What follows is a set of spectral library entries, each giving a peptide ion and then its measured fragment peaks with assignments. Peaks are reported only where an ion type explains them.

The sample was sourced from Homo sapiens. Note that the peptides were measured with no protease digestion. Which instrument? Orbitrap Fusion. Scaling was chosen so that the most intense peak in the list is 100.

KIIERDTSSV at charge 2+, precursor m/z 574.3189
118.09	2	y1
205.12	4	y2
224.18	3	b2-H2O
664.32	5	y6
793.37	16	y7
888.44	3	y8-H2O
906.45	100	y8
925.51	4	b8-H2O
943.52	4	b8
1001.52	4	y9-H2O
1019.53	67	y9
1030.54	4	b9
1147.62	10	precursor
ID confidence: almost certain

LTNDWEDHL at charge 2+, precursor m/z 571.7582
132.10	3	y1
159.09	12	W immonium
187.14	57	a2
197.13	8	b2-H2O
198.09	4	internal-TN-H2O
202.08	2	internal-ND-CO
215.14	24	b2
216.10	5	internal-TN
225.10	3	internal-DH-CO
230.08	5	internal-ND
251.15	6	y2-H2O
253.09	15	internal-DH
269.16	59	y2
302.11	4	internal-DW
311.17	3	b3-H2O
313.11	3	internal-TND-H2O
316.13	2	internal-WE
331.12	9	internal-TND
364.13	6	internal-EDH-H2O
366.18	10	y3-H2O
382.14	8	internal-EDH
384.19	44	y3
416.16	10	internal-NDW
431.16	7	internal-DWE
444.21	3	b4
495.22	23	y4-H2O
513.23	43	y4
545.20	4	internal-NDWE
568.22	8	internal-WEDH
681.30	7	y5-H2O
699.31	68	y5
796.33	8	y6-H2O
814.34	45	y6
910.37	11	y7-H2O
911.36	30	y7-NH3
928.38	100	y7
994.39	8	b8-NH3
1011.42	13	b8
1012.41	15	y8-NH3
1029.43	74	y8
ID confidence: almost certain

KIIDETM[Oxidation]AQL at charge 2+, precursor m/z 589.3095
132.10	16	y1
214.19	6	a2
242.15	31	y2-H2O
243.13	34	y2-NH3
314.17	12	y3-NH3
320.13	6	internal-TM[Oxidation]A
337.26	8	b3-H2O
341.69	17	b6-H2O^2
355.27	21	b3
424.22	15	b7^2
470.30	18	b4
493.16	14	internal-DETM[Oxidation]
599.34	16	b5
672.39	13	a6
682.38	100	b6-H2O
700.39	62	b6
783.42	37	b7-CH4SO
819.42	9	a7
829.41	89	b7-H2O
847.42	100	b7
854.46	31	b8-CH4SO
890.46	17	a8
918.46	40	b8
1028.50	10	b9-H2O
1046.52	15	b9
ID confidence: almost certain